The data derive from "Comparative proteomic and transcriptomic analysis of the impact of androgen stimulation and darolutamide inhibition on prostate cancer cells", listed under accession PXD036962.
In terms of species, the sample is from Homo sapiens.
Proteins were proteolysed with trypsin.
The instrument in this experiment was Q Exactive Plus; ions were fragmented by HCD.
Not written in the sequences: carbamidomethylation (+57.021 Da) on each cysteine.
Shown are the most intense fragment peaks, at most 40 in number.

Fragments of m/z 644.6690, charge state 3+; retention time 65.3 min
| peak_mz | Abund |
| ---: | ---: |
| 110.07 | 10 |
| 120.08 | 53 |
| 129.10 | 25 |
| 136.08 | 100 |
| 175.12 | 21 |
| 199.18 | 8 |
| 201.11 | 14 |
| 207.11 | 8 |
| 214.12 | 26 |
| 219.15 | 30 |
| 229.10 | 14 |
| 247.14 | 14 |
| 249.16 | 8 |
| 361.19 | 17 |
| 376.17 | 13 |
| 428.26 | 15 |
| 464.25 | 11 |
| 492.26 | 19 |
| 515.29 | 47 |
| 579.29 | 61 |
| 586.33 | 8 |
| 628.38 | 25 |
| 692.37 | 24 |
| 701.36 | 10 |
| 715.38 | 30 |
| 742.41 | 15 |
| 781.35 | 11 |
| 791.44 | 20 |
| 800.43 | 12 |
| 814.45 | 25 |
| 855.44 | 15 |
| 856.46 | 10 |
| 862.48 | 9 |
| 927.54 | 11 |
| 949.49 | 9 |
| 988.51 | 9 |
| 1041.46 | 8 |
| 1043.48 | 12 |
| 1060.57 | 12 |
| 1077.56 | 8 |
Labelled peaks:
- 175.12: y(1) +R
- 492.26: y(4) +GM[Oxidation]L
- 579.29: y(5) +S
- 692.37: y(6) +L
- 855.44: y(7) +Y
- 742.41: b(7)
- 1077.56: b(10) +YTA
- 428.26: y(4)-CH4SO
- 515.29: y(5)-CH4SO
- 628.38: y(6)-CH4SO
- 791.44: y(7)-CH4SO
- 988.51: b(9)-H2O
- 136.08: immonium Y
Suggested sequence: TKLEAQAYTAYLSGM[Oxidation]LR
How sure: 90%
Chemical formula: C85H138N22O27S
Calculated mass: 1930.9822 Da
Precursor error: +1.5 ppm
Share of listed intensity explained: 48%
Cleavages seen: 6 of 16
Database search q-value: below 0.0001
Source protein: Signal recognition particle subunit SRP68 (SRP68, Q9UHB9)
Residues the ladder does not order: T1-A7, Y8-A10, G14-L16
Probably co-isolated: VNFLVNAAGINR, charge 2, m/z 644.36; its peaks: b(2) 214.12, b(3) 361.19, y(7) 715.38, y(8) 814.45, y(9) 927.54